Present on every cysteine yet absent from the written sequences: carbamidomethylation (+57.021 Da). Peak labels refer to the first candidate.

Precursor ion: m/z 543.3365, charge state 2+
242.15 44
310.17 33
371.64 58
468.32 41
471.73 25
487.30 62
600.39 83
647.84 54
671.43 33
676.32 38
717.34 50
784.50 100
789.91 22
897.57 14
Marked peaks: y5 = 487.30; y6 = 600.39; y7 = 671.43; y8 = 784.50; y9 = 897.57
Hits:
1. STLLALIAGAR	firm, 99%
PTMs: none | Theoretical neutral mass: 1084.6604 Da | Precursor mass error: -1.8 ppm | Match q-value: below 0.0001 | Taxon: Caulobacter vibrioides | Neutral mass: 1084.658 Da

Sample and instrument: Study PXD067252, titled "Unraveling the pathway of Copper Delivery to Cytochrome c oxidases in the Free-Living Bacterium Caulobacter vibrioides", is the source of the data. The sample under study is from Caulobacter vibrioides NA1000. The sample: strain: NA1000; material: whole cells. Digestion was done with trypsin. Acquisition was done on timsTOF Pro.